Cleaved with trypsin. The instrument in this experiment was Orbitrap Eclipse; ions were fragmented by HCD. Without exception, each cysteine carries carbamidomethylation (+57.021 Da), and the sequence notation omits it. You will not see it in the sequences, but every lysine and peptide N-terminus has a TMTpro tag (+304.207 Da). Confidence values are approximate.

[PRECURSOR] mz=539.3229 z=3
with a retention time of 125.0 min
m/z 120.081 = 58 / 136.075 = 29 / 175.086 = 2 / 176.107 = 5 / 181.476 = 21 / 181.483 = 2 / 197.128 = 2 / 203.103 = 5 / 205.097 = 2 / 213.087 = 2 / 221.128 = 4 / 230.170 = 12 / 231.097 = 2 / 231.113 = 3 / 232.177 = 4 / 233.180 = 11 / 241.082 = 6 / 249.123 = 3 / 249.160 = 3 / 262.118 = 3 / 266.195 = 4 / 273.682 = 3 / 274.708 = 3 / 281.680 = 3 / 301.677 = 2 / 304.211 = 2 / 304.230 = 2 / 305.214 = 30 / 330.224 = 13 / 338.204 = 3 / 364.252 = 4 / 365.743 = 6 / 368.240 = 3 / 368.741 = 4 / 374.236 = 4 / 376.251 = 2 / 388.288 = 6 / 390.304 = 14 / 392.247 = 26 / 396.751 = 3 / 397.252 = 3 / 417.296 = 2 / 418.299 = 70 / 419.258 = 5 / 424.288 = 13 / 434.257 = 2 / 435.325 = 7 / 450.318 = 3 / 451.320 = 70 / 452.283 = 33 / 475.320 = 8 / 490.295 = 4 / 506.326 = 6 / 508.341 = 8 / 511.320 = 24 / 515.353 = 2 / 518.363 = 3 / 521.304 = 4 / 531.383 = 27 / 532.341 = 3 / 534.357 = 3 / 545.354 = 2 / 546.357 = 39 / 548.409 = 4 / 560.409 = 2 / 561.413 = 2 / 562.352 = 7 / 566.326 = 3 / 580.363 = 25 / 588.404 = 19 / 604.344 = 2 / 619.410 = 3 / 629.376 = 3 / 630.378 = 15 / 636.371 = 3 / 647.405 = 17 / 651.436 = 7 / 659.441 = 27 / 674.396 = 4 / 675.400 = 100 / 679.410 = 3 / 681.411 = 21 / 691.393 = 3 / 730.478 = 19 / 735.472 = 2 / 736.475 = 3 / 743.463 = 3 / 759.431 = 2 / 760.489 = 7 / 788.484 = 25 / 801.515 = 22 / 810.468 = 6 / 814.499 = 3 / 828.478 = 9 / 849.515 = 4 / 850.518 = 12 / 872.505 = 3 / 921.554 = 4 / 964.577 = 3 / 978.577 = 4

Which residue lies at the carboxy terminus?
K, that is, lysine.

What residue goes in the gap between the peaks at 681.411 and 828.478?
That is a gap of 147.067, so it matches phenylalanine (F) (residue mass 147.068).

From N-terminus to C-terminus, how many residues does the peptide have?
It has 8 residues.

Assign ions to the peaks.
imm(F) (120.081), int(TE-CO) (203.103), int(TE-H2O) (213.087), int(FT-CO) (221.128), int(TE) (231.097), int(FT-H2O) (231.113), int(FT) (249.123), y2-H2O++ (281.680), whole tag (305.214), a1+ (390.304), b1+ (418.299), y1+ (451.320), a2+ (518.363), b2+ (546.357), y2-H2O+ (562.352), y2+ (580.363), a3+ (647.405), b3+ (675.400), y3+ (681.411), a4+ (760.489), b4+ (788.484), y4-H2O+ (810.468), y4+ (828.478)

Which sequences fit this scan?
LQEIFTEK
Assignment confidence: 99%